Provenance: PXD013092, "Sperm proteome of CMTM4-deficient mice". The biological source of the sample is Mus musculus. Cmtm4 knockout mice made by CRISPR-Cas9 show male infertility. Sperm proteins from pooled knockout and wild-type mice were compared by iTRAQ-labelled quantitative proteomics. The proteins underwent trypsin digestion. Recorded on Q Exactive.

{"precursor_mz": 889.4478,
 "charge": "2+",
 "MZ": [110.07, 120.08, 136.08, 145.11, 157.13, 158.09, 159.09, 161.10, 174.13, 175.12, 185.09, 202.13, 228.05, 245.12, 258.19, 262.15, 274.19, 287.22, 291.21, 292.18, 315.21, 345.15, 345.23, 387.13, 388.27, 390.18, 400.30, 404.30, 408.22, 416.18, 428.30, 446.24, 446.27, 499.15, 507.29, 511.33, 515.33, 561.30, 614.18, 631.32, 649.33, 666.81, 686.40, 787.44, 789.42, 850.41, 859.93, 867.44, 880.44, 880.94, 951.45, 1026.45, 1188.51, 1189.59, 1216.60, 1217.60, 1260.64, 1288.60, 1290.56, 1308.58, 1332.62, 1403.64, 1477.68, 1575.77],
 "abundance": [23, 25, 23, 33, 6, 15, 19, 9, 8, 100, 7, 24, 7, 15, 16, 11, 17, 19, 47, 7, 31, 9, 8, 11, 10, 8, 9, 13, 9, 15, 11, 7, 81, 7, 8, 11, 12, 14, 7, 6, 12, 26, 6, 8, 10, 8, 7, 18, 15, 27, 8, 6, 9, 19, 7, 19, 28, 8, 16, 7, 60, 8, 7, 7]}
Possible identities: {"(itraq4)-GLLTYTSWEDALSR + a sodium ion in place of a proton (+21.982 Da) (site open)": "90%"}
Source protein: NADH-ubiquinone oxidoreductase 75 kDa subunit, mitochondrial (Ndufs1, Q91VD9)
Position in protein: 312-325
Taxon: Mus musculus
Fragment annotation: 136.08: imm(Y); 145.11: cleaved tag; 158.09: y1-NH3+; 159.09: imm(W); 174.13: a1+; 175.12: y1+; 202.13: b1+; 245.12: y2-NH3+; 262.15: y2+; 287.22: a2+; 315.21: b2+; 400.30: a3+; 428.30: b3+; 446.27: y4+; 511.33: b4-H2O+; 561.30: y5+; 880.44: parent-H2O++; 880.94: parent-NH3++; 1189.59: a9+; 1217.60: b9+; 1332.62: b10+; 1403.64: b11+